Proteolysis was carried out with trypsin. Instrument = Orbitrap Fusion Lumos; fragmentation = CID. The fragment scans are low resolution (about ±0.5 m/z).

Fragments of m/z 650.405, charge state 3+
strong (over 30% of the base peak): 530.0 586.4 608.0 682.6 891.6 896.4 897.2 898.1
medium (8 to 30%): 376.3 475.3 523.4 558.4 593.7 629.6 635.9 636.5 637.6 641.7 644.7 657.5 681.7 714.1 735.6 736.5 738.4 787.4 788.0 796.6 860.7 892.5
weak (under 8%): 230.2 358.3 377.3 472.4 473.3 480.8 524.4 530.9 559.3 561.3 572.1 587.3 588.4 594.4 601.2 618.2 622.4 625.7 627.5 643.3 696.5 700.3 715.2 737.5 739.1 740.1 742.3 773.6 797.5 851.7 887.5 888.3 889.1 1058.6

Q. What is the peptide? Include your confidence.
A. [TMT6plex]-QLDK[TMT6plex]DGVVLFK[TMT6plex]
ID confidence: very strong, 99%
Competing matches: none

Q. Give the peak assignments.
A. {"y1": 376.3, "y2": 523.4, "y3": 636.5, "y4": 735.6, "y6": 891.6, "y8^2": 682.6, "y9^2": 740.1, "y10^2": 796.6, "b3": 586.4, "b4^2": 472.4, "b5": 1058.6, "b5^2": 530.0, "b7^2": 608.0, "b8^2": 657.5, "b9^2": 714.1, "a3 or b6^2": 558.4, "b10^2 or y10-18^2": 787.4, "precursor-18^3": 644.7, "y1 M+1": 377.3, "y2 M+1": 524.4, "b3 M+1": 587.3, "y3 M+1": 637.6, "y4 M+1": 736.5, "y6 M+1": 892.5}

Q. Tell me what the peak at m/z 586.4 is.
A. At m/z 586.4 the ion is b3, which denotes the first 3 residues (QLD), charge 1+.

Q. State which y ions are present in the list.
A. y1, y2, y3, y4, y6, y8, y9 and y10.